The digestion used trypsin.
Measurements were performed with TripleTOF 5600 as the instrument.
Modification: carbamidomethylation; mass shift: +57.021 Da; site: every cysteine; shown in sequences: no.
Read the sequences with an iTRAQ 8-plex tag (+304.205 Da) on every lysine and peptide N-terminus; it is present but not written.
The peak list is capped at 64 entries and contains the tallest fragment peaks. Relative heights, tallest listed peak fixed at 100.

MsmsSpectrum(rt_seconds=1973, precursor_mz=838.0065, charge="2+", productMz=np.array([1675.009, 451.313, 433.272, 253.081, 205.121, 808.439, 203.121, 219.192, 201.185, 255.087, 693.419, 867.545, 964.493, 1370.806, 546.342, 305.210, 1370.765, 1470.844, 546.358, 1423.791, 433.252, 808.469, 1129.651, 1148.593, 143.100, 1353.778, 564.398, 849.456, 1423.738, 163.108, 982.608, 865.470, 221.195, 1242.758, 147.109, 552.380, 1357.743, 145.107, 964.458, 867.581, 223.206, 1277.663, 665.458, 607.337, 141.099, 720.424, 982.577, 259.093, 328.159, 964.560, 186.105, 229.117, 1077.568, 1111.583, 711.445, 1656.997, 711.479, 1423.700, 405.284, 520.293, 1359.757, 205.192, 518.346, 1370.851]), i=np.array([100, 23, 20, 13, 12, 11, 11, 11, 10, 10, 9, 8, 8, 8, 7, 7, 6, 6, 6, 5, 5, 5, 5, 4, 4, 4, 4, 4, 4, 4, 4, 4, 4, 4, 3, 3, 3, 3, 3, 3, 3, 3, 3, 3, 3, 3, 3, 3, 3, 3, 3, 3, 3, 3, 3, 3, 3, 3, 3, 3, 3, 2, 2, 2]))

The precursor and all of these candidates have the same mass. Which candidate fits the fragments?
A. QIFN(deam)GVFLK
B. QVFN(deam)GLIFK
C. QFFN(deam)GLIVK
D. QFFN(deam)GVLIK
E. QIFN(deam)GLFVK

It's A: QIFN(deam)GVFLK. Matched b and y ions by option: 12 for A, 4 for B, 3 for C, 4 for D and 10 for E.

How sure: secure
Assigned peaks: 451.313 = y1 +K, 564.398 = y2 +L, 711.479 = y3 +F, 867.545 = y5 +GV, 982.577 = y6 +N(deam), 1129.651 = y7 +F, 1242.758 = y8 +I, 433.272 = b1 +Q, 546.358 = b2 +I, 693.419 = b3 +F, 808.439 = b4 +N(deam), 865.470 = b5 +G, 1111.583 = b7 +VF, 405.284 = a1, 305.210 = cleaved tag